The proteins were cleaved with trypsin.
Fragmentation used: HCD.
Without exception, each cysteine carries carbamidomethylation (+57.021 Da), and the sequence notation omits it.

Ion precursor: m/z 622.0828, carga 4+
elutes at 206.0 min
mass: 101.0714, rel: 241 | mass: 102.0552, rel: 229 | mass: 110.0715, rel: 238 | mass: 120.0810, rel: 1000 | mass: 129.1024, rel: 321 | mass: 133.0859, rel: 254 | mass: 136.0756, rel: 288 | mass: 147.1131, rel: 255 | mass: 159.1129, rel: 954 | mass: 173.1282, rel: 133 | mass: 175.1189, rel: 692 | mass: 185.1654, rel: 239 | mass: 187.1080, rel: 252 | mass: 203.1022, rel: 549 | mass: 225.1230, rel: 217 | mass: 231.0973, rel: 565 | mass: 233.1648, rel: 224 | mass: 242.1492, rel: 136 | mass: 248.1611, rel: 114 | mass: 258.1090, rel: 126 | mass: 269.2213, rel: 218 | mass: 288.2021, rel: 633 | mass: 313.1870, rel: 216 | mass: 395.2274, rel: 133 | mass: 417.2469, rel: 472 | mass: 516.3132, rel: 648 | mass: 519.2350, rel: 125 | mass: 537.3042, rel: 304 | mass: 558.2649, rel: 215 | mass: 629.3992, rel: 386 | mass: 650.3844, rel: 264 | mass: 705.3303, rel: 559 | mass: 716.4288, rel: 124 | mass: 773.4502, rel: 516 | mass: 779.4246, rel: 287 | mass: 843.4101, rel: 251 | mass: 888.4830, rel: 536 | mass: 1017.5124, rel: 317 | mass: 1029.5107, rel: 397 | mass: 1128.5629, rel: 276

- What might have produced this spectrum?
  SVYAHFPINVVIQEN[+0.9840]GSLVEIR (prob. 99%)

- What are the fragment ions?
  101.0714 [immonium Q], 102.0552 [immonium E], 110.0715 [immonium H], 120.0810 [immonium F], 136.0756 [immonium Y], 159.1129 [a2], 175.1189 [y1], 187.1080 [b2], 242.1492 [int(IQ)], 258.1090 [int(QE)], 288.2021 [y2], 313.1870 [int(NVV)], 417.2469 [y3], 516.3132 [y4], 519.2350 [int(YAHF)], 558.2649 [b5], 629.3992 [y5], 705.3303 [b6], 716.4288 [y6], 773.4502 [y7], 888.4830 [y8], 1017.5124 [y9], 1029.5107 [b9], 1128.5629 [b10]

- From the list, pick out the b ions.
  b2, b5, b6, b9 and b10.

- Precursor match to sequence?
  Compared with the calculated m/z (622.0826), the error amounts to +0.3 ppm.

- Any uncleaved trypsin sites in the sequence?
  The peptide contains none.

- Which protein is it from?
  Large ribosomal subunit protein uL6 (RPL9, P32969), residues 94 to 115.